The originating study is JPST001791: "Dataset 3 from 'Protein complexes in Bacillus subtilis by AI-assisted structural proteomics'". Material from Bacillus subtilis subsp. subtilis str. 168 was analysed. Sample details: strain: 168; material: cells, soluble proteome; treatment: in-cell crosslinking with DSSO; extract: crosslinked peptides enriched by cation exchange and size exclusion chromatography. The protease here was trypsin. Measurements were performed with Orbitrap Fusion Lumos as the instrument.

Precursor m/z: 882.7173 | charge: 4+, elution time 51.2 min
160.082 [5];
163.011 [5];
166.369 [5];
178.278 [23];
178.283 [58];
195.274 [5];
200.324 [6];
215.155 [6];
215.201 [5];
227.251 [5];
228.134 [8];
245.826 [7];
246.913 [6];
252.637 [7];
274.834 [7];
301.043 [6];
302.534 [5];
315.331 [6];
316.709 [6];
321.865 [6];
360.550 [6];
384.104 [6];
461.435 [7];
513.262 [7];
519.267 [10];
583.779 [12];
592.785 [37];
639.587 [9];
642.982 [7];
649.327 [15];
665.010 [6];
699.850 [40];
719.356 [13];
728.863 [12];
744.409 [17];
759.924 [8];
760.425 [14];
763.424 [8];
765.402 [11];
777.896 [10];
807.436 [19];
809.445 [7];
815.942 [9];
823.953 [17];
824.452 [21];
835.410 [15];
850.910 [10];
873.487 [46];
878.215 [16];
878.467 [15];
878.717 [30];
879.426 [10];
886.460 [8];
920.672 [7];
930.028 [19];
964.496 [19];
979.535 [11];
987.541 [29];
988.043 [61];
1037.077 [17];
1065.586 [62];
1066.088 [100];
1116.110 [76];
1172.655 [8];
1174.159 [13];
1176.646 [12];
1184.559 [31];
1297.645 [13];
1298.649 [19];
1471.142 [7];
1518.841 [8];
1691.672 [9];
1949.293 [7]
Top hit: VQVEHTITEM(ox)ITGVDIVQTQILVAQGHSLHSK (0.90)
PTMs: oxidation on M10; Chemical formula: C153H255N43O50S; Calculated monoisotopic mass: 3526.8454 Da; Bonds covered: 15 of 31; Source protein: Pyruvate carboxylase (pyc, Q9KWU4); Location: 297-328; Organism: Bacillus subtilis; Measured neutral mass: 3526.840 Da
Annotation:
* 1066.088 = y20 2+ isotope
* 1116.110 = y21 2+
* 1065.586 = y20 2+
* 988.043 = y18 2+ isotope
* 873.487 = y16 2+
* 699.850 = b12 2+
* 592.785 = b10 2+
* 1184.559 = b10
* 878.717 = precursor-NH3 4+ isotope
* 987.541 = y18 2+
* 824.452 = y15 2+ isotope
* 964.496 = y9
* 930.028 = y17 2+
* 1298.649 = b11 isotope
* 807.436 = b7
* 823.953 = y15 2+
* 744.409 = y21 3+
* 1037.077 = y19 2+
* 878.215 = precursor-H2O 4+
* 835.410 = b15 2+
* 878.467 = precursor-NH3 4+
* 649.327 = b11 2+
* 760.425 = y14 2+ isotope
* 719.356 = b13-H2O 2+
* 1297.645 = b11
* 583.779 = b10-H2O 2+
* 1176.646 = y11
* 765.402 = y7
* 777.896 = b14 2+
* 519.267 = b9 2+
* 759.924 = y14 2+
* 228.134 = b2
* 1172.655 = y22 2+
* 1518.841 = y14